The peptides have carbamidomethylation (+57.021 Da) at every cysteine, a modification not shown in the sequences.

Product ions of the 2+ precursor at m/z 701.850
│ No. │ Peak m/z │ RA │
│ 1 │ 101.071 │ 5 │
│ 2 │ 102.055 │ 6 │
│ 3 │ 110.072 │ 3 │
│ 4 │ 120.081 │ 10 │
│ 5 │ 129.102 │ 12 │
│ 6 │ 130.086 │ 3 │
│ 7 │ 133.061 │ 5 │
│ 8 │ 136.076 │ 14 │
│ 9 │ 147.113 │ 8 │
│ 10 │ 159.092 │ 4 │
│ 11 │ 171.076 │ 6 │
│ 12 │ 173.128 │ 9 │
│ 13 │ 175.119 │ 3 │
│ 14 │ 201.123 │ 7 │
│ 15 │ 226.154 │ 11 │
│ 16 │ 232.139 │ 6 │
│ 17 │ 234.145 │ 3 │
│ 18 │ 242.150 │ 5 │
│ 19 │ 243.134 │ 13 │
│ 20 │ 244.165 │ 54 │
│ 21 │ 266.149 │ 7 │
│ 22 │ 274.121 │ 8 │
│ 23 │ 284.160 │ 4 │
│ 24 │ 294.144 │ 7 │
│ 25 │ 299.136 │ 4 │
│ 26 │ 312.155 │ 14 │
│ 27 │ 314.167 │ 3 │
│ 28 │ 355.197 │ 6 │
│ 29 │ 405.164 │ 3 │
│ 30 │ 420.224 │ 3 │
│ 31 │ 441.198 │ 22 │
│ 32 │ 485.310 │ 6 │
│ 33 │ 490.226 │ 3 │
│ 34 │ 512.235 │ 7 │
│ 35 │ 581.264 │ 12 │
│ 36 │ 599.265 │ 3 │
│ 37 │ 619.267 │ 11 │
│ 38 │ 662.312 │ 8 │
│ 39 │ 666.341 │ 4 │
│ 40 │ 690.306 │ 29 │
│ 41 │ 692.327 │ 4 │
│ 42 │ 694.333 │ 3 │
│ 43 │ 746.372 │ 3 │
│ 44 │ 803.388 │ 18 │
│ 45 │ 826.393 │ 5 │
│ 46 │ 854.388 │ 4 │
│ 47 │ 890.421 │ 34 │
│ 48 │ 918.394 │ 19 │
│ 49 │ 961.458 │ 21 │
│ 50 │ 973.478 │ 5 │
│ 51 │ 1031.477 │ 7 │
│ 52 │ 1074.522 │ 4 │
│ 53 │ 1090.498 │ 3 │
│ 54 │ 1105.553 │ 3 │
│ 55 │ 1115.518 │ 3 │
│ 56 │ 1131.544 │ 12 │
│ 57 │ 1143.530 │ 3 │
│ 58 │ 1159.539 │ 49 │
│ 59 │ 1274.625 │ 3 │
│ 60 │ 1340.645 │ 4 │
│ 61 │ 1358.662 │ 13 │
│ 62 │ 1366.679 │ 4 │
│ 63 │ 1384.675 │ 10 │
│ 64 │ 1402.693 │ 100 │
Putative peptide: AGISTGFFDLQPK, carrying a sodium ion in place of a proton (+21.982 Da) at an undetermined site [fairly confident, 90%]
Precursor neutral mass: 1401.685 Da
Labelled peaks:
101.07 a2+
120.08 immonium F
129.10 y1-H2O+
130.09 y1-NH3+
147.11 y1+
226.15 y2-H2O+
242.15 b3+
244.17 y2+
355.20 y3-NH3+
485.31 y4+
666.34 y12++
918.39 b9+
973.48 y8+
1031.48 b10+
1074.52 y9+
1131.54 a11+
1143.53 y10-H2O+
1159.54 b11+
1274.63 y11+
1402.69 p+

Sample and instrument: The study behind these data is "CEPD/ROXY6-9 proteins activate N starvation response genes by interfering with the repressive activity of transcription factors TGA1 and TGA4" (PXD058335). Sample: Arabidopsis thaliana. Sample details: strain: Col-0; material: root; treatment: biotin 150 µM, 1 h; extract: streptavidin pull-down of biotinylated proteins. Protease for the digest: trypsin. Data acquired on Q Exactive HF. Fragments with a clear isotope pattern were recalculated as singly charged ions.